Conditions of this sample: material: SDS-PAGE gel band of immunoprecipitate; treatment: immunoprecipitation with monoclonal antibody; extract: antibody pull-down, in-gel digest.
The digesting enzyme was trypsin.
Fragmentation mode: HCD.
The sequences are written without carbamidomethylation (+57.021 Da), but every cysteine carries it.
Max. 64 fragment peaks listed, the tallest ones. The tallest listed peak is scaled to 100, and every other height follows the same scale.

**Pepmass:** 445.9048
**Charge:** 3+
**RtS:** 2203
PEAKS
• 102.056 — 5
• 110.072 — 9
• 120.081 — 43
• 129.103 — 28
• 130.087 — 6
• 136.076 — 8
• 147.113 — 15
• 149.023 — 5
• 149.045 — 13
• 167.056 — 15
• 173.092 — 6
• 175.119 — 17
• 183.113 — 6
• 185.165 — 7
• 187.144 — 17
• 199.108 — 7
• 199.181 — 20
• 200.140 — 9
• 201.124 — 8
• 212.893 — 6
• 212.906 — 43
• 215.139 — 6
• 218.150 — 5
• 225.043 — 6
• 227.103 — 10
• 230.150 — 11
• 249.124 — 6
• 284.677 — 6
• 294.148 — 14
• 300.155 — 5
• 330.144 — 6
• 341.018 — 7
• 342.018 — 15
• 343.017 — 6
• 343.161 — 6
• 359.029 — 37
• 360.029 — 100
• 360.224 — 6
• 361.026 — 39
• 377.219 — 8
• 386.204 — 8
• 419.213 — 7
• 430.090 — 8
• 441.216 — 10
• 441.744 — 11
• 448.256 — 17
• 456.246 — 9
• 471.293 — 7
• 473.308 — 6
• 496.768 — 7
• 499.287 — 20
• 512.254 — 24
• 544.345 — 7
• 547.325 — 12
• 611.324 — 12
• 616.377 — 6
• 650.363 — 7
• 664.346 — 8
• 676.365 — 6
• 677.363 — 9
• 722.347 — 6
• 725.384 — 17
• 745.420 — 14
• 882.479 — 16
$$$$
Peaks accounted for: 147.11: y1+ +K, 294.15: y2+ +M(+15.99), 441.22: y3+ +F, 512.25: y4+ +A, 611.32: y5+ +V, 419.21: y7++ +PE, 200.14: b2+ +AK, 386.20: b4+ +GE, 499.29: b5+ +I, 725.38: b7+ +PE, 129.10: y1-H2O+, 130.09: y1-NH3+, 230.15: y2-CH4SO+, 377.22: y3-CH4SO+, 448.26: y4-CH4SO+, 547.33: y5-CH4SO+, 676.37: y6-CH4SO+, 183.11: b2-NH3+, 120.08: b3-H2O++, 471.29: a5+, 300.16: internal-GEI, 102.06: immonium E
Rank 1: AKGEIPEVAFM(+15.99)K (0.99)
PTMs: oxidation on M11 | Formula: C60H98N14O18S | Calculated monoisotopic mass: 1334.6904 Da | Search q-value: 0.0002 | From protein: Nuclear RNA export factor 1 (NXF1, Q9UBU9) | Taxon: Homo sapiens | Residues the ladder does not order: A1-K2, G3-E4, P6-E7